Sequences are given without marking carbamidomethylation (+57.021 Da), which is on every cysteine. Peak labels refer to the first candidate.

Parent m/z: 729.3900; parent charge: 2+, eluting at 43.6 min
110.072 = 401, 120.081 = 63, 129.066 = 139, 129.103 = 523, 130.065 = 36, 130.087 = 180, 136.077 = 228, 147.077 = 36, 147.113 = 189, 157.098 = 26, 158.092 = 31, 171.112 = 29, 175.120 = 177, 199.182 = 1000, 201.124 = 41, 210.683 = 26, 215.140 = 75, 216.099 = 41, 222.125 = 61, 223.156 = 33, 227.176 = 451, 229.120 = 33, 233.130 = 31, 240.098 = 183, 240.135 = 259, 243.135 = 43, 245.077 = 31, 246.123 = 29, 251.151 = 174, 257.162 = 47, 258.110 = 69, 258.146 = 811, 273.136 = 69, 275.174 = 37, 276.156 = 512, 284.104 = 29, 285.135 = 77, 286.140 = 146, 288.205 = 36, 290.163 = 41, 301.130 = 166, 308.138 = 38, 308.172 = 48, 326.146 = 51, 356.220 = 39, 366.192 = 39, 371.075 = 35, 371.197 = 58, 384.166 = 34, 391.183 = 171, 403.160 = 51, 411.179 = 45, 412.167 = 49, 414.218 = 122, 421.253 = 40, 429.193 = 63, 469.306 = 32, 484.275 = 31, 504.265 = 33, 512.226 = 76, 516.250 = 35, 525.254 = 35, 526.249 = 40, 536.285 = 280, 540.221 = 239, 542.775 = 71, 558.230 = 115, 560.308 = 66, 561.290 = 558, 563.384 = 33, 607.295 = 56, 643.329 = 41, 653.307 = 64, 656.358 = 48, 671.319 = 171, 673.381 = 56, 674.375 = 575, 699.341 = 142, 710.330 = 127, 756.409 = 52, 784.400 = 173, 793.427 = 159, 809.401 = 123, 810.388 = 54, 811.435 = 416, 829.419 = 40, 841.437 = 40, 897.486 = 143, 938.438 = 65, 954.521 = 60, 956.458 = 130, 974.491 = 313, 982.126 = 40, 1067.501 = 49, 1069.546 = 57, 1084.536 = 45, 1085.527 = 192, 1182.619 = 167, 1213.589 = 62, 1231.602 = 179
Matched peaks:
147.113	y1
276.156	y2
391.183	y3
504.265	y4
561.290	y5
674.375	y6
811.435	y7
974.491	y8
1231.602	y10
227.176	b2
356.220	b3
484.275	b4
784.400	b6
897.486	b7
1182.619	b10
129.103	y1-H2O
130.087	y1-NH3
258.146	y2-H2O
656.358	y6-H2O
793.427	y7-H2O
1084.536	y9-H2O
1085.527	y9-NH3
542.775	y9-H2O++
1213.589	y10-H2O
607.295	y10-H2O++
199.182	a2
756.409	a6
171.112	internal LG
201.124	internal LD-CO
215.140	internal LE-CO
223.156	internal HL-CO
229.120	internal LD
240.098	internal EQ-H2O
243.135	internal LE
245.077	internal DQ(deam)
251.151	internal HL
258.110	internal EQ
273.136	internal YH-CO
286.140	internal GLD
301.130	internal YH
308.172	internal HLG
414.218	internal YHL
429.193	internal QYH
558.230	internal EQYH
110.072	immonium H
136.077	immonium Y
Best match: LLEQYHLGLDQ(deam)K
Confidence in the match: secure, 99%
PTMs: deamidation on Q11 | Precursor mass error: +6.3 ppm | Explained intensity: 71% | Backbone bonds with an ion: 10 of 11 | Species: Homo sapiens | Measured neutral mass: 1456.765 Da | Residues the ladder does not order: none

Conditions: The sample comes from Homo sapiens. The fragmentation method was HCD.